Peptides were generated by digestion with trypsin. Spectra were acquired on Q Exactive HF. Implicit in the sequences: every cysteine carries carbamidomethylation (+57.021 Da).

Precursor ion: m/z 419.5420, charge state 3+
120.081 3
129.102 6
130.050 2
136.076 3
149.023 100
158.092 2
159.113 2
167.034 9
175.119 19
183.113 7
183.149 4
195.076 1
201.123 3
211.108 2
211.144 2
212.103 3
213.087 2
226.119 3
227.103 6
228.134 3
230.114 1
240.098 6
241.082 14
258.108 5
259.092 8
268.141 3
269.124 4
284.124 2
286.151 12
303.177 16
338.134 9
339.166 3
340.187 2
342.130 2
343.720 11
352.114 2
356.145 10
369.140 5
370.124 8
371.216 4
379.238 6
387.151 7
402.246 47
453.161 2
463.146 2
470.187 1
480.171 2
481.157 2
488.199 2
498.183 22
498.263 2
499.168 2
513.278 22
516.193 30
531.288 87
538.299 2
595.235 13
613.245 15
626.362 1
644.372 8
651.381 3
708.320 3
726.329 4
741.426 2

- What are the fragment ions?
  175.12 [y1 +R], 303.18 [y2 +Q], 402.25 [y3 +V], 531.29 [y4 +E], 644.37 [y5 +L], 741.43 [y6 +P], 371.22 [y6^2+], 258.11 [b2 +QE], 387.15 [b3 +E], 516.19 [b4 +E], 613.25 [b5 +P], 726.33 [b6 +L], 158.09 [y1-17], 286.15 [y2-17], 513.28 [y4-18], 626.36 [y5-18], 240.10 [b2-18], 241.08 [b2-17], 369.14 [b3-18], 370.12 [b3-17], 498.18 [b4-18], 499.17 [b4-17], 595.24 [b5-18], 708.32 [b6-18], 230.11 [a2], 488.20 [a4], 183.15 [internal PL-28], 211.14 [internal PL], 227.10 [internal EP], 228.13 [internal VQ], 259.09 [internal EE], 338.13 [internal EEP-18], 340.19 [internal EPL], 356.15 [internal EEP]

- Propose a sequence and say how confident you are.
    QEEEPLEVQR, 0.99

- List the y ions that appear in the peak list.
  y1, y2, y3, y4, y5 and y6.